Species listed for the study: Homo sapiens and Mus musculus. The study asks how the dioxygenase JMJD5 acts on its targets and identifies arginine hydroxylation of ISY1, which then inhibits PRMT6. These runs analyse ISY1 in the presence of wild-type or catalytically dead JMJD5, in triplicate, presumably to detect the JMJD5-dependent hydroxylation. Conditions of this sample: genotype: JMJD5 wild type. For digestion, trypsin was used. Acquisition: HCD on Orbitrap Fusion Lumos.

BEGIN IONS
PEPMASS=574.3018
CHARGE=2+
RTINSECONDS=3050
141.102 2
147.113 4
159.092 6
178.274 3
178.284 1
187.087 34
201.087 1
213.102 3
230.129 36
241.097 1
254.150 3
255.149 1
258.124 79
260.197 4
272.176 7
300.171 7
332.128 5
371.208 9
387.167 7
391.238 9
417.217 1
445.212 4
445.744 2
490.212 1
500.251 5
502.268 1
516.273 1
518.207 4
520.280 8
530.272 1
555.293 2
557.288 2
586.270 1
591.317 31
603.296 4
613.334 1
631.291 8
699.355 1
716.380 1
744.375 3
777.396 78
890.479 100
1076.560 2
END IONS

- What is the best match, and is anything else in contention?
  1) AWLWAEMLK, probability 99%

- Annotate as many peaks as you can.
  147.113 y(1), 159.092 Imm-W, 201.087 internal AE, 230.129 a(2), 258.124 b(2), 260.197 y(2), 272.176 internal WL-CO, 300.171 internal WL, 332.128 internal AEM, 371.208 b(3), 387.167 internal WAE, 391.238 y(3), 445.212 internal AEML, 445.744 y(7)²⁺, 500.251 internal LWAE, 502.268 y(4)-H2O, 518.207 internal WAEM, 520.280 y(4), 530.272 y(8)-NH3²⁺, 557.288 b(4), 591.317 y(5), 777.396 y(6), 890.479 y(7), 1076.560 y(8)